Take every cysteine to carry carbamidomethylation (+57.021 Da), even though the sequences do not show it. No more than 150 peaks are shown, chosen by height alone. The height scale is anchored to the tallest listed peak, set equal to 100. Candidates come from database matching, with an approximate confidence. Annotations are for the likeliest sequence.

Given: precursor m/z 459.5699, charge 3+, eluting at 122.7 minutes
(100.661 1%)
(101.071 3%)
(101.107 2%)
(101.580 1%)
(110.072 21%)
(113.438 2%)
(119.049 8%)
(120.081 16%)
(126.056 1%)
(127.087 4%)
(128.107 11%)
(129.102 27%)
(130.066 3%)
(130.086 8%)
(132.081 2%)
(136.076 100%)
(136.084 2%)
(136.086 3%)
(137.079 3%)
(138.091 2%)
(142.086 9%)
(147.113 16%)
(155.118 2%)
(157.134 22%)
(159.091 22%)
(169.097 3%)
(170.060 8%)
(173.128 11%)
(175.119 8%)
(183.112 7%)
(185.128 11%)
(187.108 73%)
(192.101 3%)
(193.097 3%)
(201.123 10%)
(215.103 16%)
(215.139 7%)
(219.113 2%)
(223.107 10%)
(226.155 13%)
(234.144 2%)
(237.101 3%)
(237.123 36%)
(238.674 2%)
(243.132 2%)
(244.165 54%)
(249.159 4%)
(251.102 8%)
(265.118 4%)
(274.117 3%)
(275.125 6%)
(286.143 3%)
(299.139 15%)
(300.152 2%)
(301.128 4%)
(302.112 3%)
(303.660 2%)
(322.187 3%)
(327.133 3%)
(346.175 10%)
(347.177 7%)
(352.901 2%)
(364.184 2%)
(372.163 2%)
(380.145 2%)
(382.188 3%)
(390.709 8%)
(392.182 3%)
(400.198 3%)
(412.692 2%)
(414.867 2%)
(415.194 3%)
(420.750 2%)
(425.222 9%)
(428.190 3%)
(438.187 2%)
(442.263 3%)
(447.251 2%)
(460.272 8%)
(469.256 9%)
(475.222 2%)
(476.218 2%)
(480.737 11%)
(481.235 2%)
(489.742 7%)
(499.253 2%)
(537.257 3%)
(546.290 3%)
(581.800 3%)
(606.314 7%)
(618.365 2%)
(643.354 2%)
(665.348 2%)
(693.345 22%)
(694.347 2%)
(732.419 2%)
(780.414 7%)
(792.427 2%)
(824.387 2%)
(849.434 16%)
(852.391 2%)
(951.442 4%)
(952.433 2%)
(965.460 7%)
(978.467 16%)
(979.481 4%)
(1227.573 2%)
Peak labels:
m/z 110.07: imm(H)
m/z 120.08: imm(F)
m/z 175.12: y1
m/z 187.11: a2
m/z 215.10: b2
m/z 286.14: b3
m/z 300.15: LEG internal
m/z 303.66: y4(2+)
m/z 322.19: y2
m/z 372.16: SHF internal
m/z 425.22: y7(2+)
m/z 469.26: y3
m/z 480.74: y8-18(2+)
m/z 481.24: y8-18(2+) 13C
m/z 489.74: y8(2+)
m/z 546.29: y9(2+)
m/z 581.80: y10(2+)
m/z 606.31: y4
m/z 693.35: y5
m/z 694.35: y5 13C
m/z 849.43: y7
Assignment: DVALEGVSHFFR (confidence 0.99)
Precursor error: -0.4 ppm | Intensity explained: 28% | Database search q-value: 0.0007 | Protein match: Ferritin light chain (FTL, P02792) | Taxon: Homo sapiens | Precursor neutral mass: 1375.688 Da | Peptide ends: one end was not made by the enzyme | Residues whose order the peaks leave open: D1-V2, G6-V7

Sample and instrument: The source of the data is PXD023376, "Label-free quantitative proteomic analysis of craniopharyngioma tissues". The sample comes from Homo sapiens. Protease for the digest: trypsin. Mass spectrometer: Q Exactive Plus. Fragmentation method: HCD.